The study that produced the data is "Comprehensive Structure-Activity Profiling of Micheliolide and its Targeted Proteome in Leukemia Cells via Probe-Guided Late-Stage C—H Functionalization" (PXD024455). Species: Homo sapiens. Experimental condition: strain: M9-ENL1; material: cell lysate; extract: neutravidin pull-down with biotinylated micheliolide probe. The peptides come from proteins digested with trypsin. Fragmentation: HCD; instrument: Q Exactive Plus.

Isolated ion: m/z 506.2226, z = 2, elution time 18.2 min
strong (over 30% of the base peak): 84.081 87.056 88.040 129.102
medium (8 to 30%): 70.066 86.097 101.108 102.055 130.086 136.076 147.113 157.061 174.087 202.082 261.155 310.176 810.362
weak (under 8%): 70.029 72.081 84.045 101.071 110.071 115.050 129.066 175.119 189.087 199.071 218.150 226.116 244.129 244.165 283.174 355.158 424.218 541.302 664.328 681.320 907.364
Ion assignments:
immonium E-H2O	84.05
immonium K-NH3	84.08
a1	87.06
immonium Q	101.07
immonium K	101.11
immonium E	102.06
y1-H2O	129.10
y1-NH3	130.09
immonium Y	136.08
y1	147.11
a2	174.09
b2	202.08
y2-NH3	244.13
y2	261.16
y3	424.22
y5	681.32
y6	810.36
Suggested sequence: NSEEQYNK (almost certain)
Mods: none; Calculated mass: 1010.4305 Da; Error: +0.1 ppm; Intensity explained: 68%; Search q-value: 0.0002; From protein: Exosome RNA helicase MTR4 (MTREX, P42285); Taxon: Homo sapiens; Measured neutral mass: 1010.431 Da; Residues the ladder does not order: N1-S2, E4-Q5